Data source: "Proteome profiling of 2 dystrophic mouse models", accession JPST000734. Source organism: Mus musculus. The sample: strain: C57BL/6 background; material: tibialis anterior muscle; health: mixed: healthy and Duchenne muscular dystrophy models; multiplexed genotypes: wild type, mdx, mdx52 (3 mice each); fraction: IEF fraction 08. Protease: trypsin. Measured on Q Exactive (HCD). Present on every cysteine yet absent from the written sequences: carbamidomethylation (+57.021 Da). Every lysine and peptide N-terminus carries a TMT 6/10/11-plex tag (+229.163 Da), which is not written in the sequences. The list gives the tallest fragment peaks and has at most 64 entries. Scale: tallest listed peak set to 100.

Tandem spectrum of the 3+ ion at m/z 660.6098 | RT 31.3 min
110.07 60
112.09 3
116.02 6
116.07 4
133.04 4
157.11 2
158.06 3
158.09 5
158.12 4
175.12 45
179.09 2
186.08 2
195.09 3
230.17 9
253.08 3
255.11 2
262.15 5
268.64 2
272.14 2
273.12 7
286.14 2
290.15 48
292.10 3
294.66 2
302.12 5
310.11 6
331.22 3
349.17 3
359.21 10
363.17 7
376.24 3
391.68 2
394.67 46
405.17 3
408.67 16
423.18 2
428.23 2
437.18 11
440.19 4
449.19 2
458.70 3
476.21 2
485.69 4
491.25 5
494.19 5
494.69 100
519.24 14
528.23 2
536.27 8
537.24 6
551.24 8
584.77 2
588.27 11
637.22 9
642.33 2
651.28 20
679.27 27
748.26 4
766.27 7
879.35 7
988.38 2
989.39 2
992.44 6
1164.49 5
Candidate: unassigned